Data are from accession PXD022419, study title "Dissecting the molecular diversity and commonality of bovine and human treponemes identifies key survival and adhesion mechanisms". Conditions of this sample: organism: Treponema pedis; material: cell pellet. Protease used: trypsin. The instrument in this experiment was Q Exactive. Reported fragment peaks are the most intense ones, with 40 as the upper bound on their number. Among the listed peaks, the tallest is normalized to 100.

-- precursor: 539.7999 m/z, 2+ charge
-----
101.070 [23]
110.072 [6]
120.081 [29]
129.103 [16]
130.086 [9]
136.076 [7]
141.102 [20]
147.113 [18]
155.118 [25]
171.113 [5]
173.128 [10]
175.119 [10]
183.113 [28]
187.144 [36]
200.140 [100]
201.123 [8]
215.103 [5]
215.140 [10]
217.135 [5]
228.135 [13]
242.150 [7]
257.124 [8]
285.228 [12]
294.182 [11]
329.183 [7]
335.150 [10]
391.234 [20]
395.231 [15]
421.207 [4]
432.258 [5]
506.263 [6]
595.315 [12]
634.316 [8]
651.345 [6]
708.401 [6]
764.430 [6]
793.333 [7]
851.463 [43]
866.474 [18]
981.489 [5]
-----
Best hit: NISLQQTFK (99%)
Modified residues: none
Formula: C48H79N13O15
Explained intensity: 62%
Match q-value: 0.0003
Order not fixed by the main ion series: N1-I2
Ion assignments:
immonium Q 101.070
immonium F 120.081
y1-H2O 129.103
y1-NH3 130.086
y1 147.113
IS-CO internal 173.128
IS-H2O internal 183.113
a2 200.140
IS internal 201.123
b2 228.135
LQ internal 242.150
QQ internal 257.124
y2 294.182
SLQ internal 329.183
y3 395.231
y4-NH3 506.263
y5-NH3 634.316
y5 651.345
y6 764.430
y7 851.463